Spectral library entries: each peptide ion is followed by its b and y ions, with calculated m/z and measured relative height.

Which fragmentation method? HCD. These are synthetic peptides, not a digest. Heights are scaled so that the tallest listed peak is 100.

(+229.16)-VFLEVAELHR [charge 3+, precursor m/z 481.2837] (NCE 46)
{156.593, 3} y2++
{175.119, 42} y1
{213.135, 1} y3++
{312.178, 14} y2
{313.174, 3} y5++
{329.239, 77} b1
{425.262, 19} y3
{476.307, 100} b2
{554.305, 14} y4
{589.391, 41} b3
{625.342, 25} y5
{718.434, 35} b4
{724.410, 7} y6
{817.502, 3} b5
{853.453, 2} y7

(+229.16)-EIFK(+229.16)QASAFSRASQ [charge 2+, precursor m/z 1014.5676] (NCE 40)
{147.076, 9} y1
{234.108, 7} y2
{359.213, 100} b1
{461.247, 8} y4
{472.297, 53} b2
{619.365, 21} b3
{631.879, 28} b7++
{667.398, 23} b8++
{740.932, 10} b9++
{766.384, 14} y7
{853.416, 19} y8
{862.498, 9} b11++
{924.453, 24} y9
{976.623, 16} b4
{1052.512, 15} y10
{1104.682, 15} b5
{1409.770, 11} y11

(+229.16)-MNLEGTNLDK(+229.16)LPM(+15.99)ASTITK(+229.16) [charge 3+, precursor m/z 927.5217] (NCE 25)
{376.276, 12} y1
{477.323, 12} y2
{547.310, 12} y8++
{717.380, 12} b4
{778.487, 6} y5
{782.481, 59} y10++
{787.934, 18} b10++
{844.476, 100} b11++
{1002.039, 6} b14++
{1032.592, 12} y15++
{1093.612, 35} y8
{1097.114, 6} y16++
{1152.621, 6} b17++
{1210.677, 6} y18++
{1217.603, 24} b9

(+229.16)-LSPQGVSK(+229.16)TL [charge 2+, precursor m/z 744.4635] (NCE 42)
{343.254, 100} b1
{430.286, 85} b2
{527.339, 2} b3
{529.824, 3} y8++
{590.407, 17} y3
{628.392, 9} b8++
{655.398, 13} b4
{677.440, 42} y4
{678.916, 3} b9++
{712.419, 21} b5
{776.508, 8} y5
{811.488, 13} b6
{833.529, 28} y6
{898.520, 6} b7
{961.588, 5} y7
{1058.641, 31} y8
{1145.673, 16} y9

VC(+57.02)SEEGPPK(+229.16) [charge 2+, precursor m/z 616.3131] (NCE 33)
{260.106, 47} b2
{347.138, 11} b3
{376.276, 35} y1
{473.328, 34} y2
{476.181, 7} b4
{570.381, 81} y3
{627.403, 100} y4
{662.245, 3} b6
{756.445, 25} y5
{885.488, 7} y6
{972.520, 18} y7

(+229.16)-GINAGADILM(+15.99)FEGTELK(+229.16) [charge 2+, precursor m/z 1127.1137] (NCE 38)
{287.192, 38} b1
{376.276, 50} y1
{400.276, 28} b2
{489.360, 31} y2
{514.319, 42} b3
{585.356, 20} b4
{618.402, 16} y3
{642.377, 22} b5
{713.414, 14} b6
{719.450, 6} y4
{776.472, 25} y5
{828.441, 100} b7
{905.514, 9} y6
{941.525, 29} b8
{1052.583, 13} y7
{1054.609, 23} b9
{1201.645, 2} b10

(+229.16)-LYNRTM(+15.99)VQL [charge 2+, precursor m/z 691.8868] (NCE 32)
{132.102, 4} y1
{260.160, 35} y2
{343.254, 83} b1
{359.229, 9} y3
{388.734, 24} b4++
{439.258, 14} b5++
{506.318, 19} b2
{512.776, 23} b6++
{562.310, 22} b7++
{620.361, 13} b3
{626.339, 100} b8++
{776.462, 8} b4
{1040.519, 24} y8
{1123.613, 4} b7

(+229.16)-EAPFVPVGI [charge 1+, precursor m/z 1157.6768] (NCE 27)
{359.213, 5} b1
{385.245, 11} y4
{430.250, 17} b2
{484.313, 1} y5
{527.303, 1} b3
{674.371, 19} b4
{728.434, 7} y7
{773.440, 100} b5
{799.471, 3} y8
{870.492, 2} b6
{969.561, 11} b7
{1026.582, 3} b8

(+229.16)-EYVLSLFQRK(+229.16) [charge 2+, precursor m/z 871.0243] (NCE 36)
{359.213, 100} b1
{376.276, 78} y1
{460.798, 2} y5++
{504.314, 6} y6++
{522.276, 87} b2
{532.377, 7} y2
{610.390, 4} y8++
{621.345, 79} b3
{660.435, 12} y3
{683.390, 19} b9++
{691.922, 41} y9++
{734.429, 49} b4
{807.504, 25} y4
{821.461, 30} b5
{920.588, 19} y5
{934.545, 20} b6
{1007.620, 60} y6
{1081.613, 15} b7
{1120.704, 70} y7
{1209.672, 15} b8
{1219.772, 43} y8
{1365.773, 26} b9
{1382.836, 56} y9

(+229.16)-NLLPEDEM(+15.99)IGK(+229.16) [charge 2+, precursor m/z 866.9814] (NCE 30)
{344.213, 18} b1
{376.276, 8} y1
{433.297, 14} y2
{457.297, 38} b2
{546.381, 6} y3
{570.381, 100} b3
{582.294, 5} y8++
{693.417, 3} y4
{796.477, 4} b5
{822.459, 13} y5
{911.504, 20} b6
{937.486, 4} y6
{1040.546, 5} b7
{1163.582, 58} y8
{1276.666, 11} y9
{1300.666, 4} b9
{1389.750, 3} y10

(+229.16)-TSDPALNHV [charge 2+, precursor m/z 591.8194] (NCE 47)
{255.145, 24} y2
{331.218, 12} b1
{369.188, 2} y3
{418.250, 10} b2
{533.277, 100} b3
{630.330, 12} b4
{701.367, 32} b5
{814.451, 6} b6
{928.494, 3} b7

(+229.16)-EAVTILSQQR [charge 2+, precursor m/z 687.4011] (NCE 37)
{175.119, 100} y1
{303.178, 8} y2
{359.213, 44} b1
{430.250, 28} b2
{518.268, 13} y4
{529.318, 59} b3
{630.366, 47} b4
{631.352, 18} y5
{743.450, 41} b5
{744.436, 17} y6
{845.484, 23} y7
{856.534, 25} b6
{943.566, 11} b7
{944.552, 21} y8
{1015.589, 36} y9
{1071.625, 7} b8

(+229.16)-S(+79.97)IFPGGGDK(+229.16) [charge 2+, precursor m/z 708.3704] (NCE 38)
{376.276, 100} y1
{380.214, 22} y6++
{397.169, 38} b1
{453.748, 5} y7++
{491.303, 6} y2
{510.253, 2} b2
{548.324, 7} y3
{605.346, 10} y4
{657.321, 19} b3
{662.367, 17} y5
{759.420, 96} y6
{906.488, 20} y7
{1019.572, 7} y8
{1040.465, 2} b8